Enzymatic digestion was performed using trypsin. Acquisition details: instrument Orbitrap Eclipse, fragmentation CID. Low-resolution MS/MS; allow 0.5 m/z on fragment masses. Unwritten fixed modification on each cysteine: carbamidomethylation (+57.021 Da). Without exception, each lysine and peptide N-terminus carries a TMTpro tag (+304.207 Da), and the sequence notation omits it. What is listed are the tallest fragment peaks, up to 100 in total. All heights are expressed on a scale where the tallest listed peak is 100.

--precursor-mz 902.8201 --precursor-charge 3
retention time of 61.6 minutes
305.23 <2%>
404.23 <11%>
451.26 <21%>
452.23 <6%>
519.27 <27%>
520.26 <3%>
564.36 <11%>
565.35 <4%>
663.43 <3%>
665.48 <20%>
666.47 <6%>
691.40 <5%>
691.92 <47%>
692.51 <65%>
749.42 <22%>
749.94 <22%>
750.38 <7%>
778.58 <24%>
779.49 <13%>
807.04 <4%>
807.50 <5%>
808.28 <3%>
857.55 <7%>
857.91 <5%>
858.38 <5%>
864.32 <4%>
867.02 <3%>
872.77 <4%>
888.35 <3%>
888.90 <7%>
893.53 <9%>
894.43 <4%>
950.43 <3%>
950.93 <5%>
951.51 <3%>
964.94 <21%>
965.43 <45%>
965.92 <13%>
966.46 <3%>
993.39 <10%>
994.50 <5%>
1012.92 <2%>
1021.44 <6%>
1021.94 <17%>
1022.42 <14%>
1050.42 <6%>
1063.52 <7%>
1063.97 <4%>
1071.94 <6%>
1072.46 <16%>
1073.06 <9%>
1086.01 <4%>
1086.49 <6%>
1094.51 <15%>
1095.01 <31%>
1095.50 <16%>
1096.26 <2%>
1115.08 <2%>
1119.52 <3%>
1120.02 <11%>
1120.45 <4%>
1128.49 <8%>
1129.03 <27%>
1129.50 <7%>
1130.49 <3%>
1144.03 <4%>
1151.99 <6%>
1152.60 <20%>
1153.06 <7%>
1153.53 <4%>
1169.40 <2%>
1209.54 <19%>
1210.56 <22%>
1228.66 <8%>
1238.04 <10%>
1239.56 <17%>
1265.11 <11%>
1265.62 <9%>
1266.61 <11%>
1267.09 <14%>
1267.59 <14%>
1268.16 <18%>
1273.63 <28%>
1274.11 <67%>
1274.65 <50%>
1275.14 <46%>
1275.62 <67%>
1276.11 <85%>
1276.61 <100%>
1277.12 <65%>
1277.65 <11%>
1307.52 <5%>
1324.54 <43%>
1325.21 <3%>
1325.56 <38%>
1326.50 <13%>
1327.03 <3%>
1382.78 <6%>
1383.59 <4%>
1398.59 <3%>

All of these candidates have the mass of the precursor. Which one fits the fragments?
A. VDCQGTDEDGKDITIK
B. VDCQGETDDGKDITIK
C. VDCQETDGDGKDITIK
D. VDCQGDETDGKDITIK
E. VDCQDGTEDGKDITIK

B

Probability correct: 0.99
Annotation: 404.23 b1+, 451.26 y1+, 452.23 y1+ isotope, 519.27 b2+, 520.26 b2+ isotope, 564.36 y2+, 565.35 y2+ isotope, 665.48 y3+, 666.47 y3+ isotope, 749.94 y8++, 778.58 y4+, 779.49 y4+ isotope, 807.04 y9++, 857.55 y10++, 864.32 b5+, 893.53 y5+, 894.43 y5+ isotope, 950.43 y12++, 965.43 b12++, 993.39 b6+, 994.50 b6+ isotope, 1021.94 b13++, 1072.46 b14++, 1095.01 y14++, 1120.02 b15-NH3++ or b15-H2O++, 1129.03 b15++, 1151.99 y15++, 1209.54 b8+, 1307.52 b9-NH3+, 1324.54 b9+, 1382.78 y7+, 1383.59 y7+ isotope